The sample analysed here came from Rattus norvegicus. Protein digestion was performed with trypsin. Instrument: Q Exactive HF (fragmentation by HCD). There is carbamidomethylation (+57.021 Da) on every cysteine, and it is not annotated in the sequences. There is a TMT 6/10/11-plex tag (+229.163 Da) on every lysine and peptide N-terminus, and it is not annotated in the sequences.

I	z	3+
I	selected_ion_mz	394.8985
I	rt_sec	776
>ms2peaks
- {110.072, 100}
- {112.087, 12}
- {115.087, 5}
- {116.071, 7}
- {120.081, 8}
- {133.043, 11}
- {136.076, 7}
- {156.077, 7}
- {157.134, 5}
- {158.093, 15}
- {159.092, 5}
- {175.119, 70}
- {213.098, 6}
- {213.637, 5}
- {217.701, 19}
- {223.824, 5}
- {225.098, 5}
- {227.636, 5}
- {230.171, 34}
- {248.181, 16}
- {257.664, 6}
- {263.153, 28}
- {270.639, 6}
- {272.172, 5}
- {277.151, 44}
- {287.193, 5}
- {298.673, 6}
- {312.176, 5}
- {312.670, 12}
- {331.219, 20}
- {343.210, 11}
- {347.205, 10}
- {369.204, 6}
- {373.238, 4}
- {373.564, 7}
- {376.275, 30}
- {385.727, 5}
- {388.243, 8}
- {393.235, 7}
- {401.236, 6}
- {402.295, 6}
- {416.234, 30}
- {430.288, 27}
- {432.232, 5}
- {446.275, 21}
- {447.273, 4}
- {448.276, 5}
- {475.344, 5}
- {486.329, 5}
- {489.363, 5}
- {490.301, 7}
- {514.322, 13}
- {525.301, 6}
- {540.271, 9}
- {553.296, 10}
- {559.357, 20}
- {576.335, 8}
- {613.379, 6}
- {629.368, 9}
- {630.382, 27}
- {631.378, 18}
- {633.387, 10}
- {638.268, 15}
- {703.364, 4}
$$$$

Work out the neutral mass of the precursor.
From (m/z − 1.00728) × 3 we get 1181.674 Da.

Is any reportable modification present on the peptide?
Negative.

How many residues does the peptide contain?
Length: 9 residues.

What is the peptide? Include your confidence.
  GEHALVTAR, 99%

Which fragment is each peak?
[(110.072, "immonium H"), (175.119, "y1"), (277.151, "b3^2"), (230.171, "cleaved tag"), (416.234, "b2"), (446.275, "y4"), (559.357, "y5"), (158.093, "y1-NH3"), (112.087, "immonium R-NH3"), (312.670, "b4^2"), (347.205, "y3"), (553.296, "b3"), (388.243, "a2"), (525.301, "a3"), (287.193, "b1")]

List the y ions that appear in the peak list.
y1, y3, y4 and y5.